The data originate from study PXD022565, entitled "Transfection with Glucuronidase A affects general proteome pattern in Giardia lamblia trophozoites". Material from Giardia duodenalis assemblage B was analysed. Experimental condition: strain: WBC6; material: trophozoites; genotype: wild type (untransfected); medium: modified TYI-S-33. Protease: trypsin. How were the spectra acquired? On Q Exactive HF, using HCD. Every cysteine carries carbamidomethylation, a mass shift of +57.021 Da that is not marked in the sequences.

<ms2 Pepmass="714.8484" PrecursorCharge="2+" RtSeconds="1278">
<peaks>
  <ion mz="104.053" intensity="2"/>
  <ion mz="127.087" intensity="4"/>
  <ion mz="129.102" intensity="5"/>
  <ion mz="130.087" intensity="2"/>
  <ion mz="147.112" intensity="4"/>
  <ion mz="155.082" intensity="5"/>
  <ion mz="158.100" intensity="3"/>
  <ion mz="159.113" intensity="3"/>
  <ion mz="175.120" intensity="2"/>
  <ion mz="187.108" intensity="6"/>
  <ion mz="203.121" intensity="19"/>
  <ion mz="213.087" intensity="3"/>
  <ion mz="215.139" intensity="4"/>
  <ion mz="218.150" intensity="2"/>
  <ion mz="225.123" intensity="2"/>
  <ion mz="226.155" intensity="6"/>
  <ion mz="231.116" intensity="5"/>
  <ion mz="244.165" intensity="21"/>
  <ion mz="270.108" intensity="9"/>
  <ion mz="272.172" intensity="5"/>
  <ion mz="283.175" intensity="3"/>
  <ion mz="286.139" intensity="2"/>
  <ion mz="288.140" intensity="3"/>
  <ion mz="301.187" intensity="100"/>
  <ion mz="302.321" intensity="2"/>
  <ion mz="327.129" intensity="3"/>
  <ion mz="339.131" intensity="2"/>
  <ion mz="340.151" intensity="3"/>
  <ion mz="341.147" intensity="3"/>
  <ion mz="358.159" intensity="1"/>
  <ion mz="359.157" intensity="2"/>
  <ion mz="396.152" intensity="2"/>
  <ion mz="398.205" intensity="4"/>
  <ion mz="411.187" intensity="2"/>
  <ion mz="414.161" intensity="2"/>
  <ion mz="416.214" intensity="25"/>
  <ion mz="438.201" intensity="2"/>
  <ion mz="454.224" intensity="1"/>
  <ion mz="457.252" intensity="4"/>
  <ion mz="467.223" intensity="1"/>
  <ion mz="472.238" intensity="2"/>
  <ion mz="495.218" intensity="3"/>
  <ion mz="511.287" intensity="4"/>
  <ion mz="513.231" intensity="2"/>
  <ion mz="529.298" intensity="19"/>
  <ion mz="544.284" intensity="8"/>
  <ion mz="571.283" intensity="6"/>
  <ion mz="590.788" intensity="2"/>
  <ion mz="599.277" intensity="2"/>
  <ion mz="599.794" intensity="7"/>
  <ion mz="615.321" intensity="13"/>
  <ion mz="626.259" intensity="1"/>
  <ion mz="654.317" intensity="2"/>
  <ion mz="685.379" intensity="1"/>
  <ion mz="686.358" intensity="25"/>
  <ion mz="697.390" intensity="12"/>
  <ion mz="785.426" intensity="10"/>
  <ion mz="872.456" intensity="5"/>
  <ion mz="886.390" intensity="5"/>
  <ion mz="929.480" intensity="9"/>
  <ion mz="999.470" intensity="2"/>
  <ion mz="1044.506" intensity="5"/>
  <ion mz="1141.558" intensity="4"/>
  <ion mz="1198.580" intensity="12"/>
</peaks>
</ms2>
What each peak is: 175.120 -> y1; 272.172 -> y2; 457.252 -> y4; 544.284 -> y5; 615.321 -> y6; 686.358 -> y7; 785.426 -> y8; 872.456 -> y9; 929.480 -> y10; 1044.506 -> y11; 1141.558 -> y12; 571.283 -> y12^2; 1198.580 -> y13; 599.794 -> y13^2; 231.116 -> b2; 288.140 -> b3; 590.788 -> y13-H2O^2; 626.259 -> b7-H2O; 203.121 -> a2; 270.108 -> internal GPD; 327.129 -> internal GPDG; 359.157 -> internal DGSV; 104.053 -> imm(M)
Possible sequences:
  MVGPDGSVAASGQPR, probability 99%
Mods: none; Elemental formula: C58H97N19O21S; Monoisotopic mass: 1427.6827 Da; Backbone bonds with an ion: 12 of 14; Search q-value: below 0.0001; Stretches of unproven order: M1-V2, G12-Q13